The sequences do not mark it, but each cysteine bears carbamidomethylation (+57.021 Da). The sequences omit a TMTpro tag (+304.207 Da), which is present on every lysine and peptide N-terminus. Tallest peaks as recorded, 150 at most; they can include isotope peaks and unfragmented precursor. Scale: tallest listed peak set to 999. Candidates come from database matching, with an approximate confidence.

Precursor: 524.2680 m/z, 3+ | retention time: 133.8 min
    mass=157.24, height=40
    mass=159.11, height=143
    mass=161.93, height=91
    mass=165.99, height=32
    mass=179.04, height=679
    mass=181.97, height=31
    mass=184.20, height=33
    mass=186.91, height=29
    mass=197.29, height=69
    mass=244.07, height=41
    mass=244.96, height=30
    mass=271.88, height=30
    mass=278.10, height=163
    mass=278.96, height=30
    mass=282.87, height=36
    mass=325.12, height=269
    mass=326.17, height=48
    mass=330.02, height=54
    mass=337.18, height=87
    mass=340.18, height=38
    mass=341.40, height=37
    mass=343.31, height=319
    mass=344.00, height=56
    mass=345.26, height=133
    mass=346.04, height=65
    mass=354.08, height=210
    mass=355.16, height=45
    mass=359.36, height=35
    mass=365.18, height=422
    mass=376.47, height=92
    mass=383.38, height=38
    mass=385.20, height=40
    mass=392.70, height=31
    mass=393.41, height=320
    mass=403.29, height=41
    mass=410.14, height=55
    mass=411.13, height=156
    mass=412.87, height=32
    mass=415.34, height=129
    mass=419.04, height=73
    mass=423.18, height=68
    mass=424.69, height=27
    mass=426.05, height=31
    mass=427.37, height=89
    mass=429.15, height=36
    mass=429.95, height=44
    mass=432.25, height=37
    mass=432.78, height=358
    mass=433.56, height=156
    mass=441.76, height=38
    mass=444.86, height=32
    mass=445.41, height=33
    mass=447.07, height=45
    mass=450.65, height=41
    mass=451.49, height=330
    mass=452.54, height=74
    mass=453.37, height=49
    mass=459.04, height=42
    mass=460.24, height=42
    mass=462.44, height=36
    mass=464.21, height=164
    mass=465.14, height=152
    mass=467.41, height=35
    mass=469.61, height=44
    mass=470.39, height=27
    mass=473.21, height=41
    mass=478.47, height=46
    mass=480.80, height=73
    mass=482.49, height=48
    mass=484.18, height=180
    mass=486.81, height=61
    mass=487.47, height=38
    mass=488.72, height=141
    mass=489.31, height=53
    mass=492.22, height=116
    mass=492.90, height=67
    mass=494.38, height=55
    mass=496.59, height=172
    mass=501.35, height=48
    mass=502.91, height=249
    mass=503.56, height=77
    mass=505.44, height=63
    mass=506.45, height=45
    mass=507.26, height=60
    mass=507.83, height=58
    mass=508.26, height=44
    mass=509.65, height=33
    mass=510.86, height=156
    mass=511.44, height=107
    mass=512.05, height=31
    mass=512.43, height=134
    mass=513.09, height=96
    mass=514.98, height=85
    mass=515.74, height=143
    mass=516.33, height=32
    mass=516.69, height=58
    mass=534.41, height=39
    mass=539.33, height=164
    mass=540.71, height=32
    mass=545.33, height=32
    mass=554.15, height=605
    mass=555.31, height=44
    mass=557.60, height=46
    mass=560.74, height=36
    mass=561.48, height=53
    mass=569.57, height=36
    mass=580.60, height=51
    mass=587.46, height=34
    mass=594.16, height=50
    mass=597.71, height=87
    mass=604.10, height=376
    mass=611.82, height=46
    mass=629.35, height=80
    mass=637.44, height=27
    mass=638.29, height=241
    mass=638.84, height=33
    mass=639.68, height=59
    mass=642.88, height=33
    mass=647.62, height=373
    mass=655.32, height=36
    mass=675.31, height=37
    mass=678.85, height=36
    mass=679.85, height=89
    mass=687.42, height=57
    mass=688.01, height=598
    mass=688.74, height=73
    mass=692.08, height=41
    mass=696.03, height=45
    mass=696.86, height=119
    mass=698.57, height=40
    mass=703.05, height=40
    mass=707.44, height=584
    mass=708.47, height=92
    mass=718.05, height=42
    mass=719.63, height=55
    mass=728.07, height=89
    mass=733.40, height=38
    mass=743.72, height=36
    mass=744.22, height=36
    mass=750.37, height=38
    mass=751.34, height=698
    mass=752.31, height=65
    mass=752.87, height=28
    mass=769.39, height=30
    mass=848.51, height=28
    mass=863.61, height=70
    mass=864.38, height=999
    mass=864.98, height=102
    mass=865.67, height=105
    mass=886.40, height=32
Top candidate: FSPDLWGVSVC
Chance of being right: 99%
PTMs: only the fixed ones
Theoretical neutral mass: 1569.7822 Da
Intensity explained: 43%
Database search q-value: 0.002
Source protein: Glutaminase kidney isoform, mitochondrial (Gls, D3Z7P3)
Protein positions: 261-271
Protein's organism: Mus musculus
Peptide ends: one end was not made by the enzyme
Order taken from the database: F1-S2, P3-D4, W6-G7
Assignments:
immonium W	159.11
y1	179.04
y2	278.10
y3	365.18
b5^2	432.78
y4	464.21
b2	539.33
b7^2	554.15
b8^2	604.10
b9-H2O^2	638.29
b9^2	647.62
b10-H2O^2	688.01
b10^2	696.86
y6	707.44
y6+i	708.47
b4	751.34
b4+i	752.31
b5	864.38

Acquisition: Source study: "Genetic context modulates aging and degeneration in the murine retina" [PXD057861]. The sample is from Mus musculus. Experimental condition: material: retina; mixed conditions: nine mouse strains at 4, 12 and 18 months, both sexes, plus pooled carrier channel. Peptides were generated by digestion with trypsin. Measured on Orbitrap Eclipse (CID). Expect fragment mass errors of up to 0.5 m/z.